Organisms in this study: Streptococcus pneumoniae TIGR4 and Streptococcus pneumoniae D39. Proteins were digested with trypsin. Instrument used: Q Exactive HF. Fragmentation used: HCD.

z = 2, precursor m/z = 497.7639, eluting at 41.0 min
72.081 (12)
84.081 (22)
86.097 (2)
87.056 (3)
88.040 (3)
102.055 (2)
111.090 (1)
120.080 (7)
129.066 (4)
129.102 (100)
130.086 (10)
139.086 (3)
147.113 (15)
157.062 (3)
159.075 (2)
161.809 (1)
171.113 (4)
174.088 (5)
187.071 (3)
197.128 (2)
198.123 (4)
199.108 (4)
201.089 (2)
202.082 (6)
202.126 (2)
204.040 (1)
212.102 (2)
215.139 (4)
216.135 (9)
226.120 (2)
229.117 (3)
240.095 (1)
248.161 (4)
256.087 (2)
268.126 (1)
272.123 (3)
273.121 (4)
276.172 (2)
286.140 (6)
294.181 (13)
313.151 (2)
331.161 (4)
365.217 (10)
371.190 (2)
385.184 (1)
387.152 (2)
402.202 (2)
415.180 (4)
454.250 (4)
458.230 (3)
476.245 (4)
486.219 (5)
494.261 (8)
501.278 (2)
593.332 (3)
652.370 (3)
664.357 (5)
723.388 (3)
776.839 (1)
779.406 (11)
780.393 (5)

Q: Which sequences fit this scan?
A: SKDAVEAFK (0.99)

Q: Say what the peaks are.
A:
147.113: y1
294.181: y2
365.217: y3
494.261: y4
593.332: y5
664.357: y6
779.406: y7
454.250: y8++
216.135: b2
331.161: b3
402.202: b4
129.102: y1-H2O
130.086: y1-NH3
276.172: y2-H2O
476.245: y4-H2O
198.123: b2-H2O
199.108: b2-NH3
313.151: b3-H2O
286.140: internal DAV
371.190: internal AVEA
415.180: internal DAVE
72.081: Imm-V
84.081: Imm-K-NH3
88.040: Imm-D
102.055: Imm-E
120.080: Imm-F

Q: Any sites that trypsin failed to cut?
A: 1 skipped, after K2.